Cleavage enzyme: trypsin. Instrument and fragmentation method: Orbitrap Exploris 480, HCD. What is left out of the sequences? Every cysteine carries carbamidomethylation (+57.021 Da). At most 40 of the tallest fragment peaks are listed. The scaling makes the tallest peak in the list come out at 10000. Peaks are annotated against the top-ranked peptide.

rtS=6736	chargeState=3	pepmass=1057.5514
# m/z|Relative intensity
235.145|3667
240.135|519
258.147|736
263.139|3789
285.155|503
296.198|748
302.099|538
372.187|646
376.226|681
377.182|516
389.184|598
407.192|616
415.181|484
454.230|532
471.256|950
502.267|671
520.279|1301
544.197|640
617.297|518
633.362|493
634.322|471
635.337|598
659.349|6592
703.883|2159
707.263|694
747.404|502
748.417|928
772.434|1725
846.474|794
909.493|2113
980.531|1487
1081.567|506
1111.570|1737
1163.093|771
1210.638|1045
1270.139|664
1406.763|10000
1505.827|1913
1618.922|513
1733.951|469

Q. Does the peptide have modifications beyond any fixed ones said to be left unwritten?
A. None to report.

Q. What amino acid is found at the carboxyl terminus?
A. R, arginine.

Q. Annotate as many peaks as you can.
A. 235.145 [a2+], 240.135 [int(ISG-H2O)], 258.147 [int(ISG)], 263.139 [b2+], 285.155 [int(GIN)], 296.198 [int(VPV)], 302.099 [int(DAD)], 372.187 [int(SGIN)], 376.226 [b3+], 377.182 [int(NVY)], 415.181 [int(DADI)], 502.267 [b5-H2O+], 520.279 [b5+], 633.362 [b6+], 635.337 [int(PVVMAH)], 659.349 [y7+], 703.883 [y14++], 747.404 [b7+], 772.434 [y8+], 846.474 [b8+], 909.493 [y9+], 980.531 [y10+], 1081.567 [y21++], 1111.570 [y11+], 1163.093 [y22++], 1210.638 [y12+], 1406.763 [y14+], 1505.827 [y15+], 1618.922 [y16+], 1733.951 [y17+]

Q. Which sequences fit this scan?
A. YVISGINVYNQDADIVPVVMAHLPAGTSAR (0.99)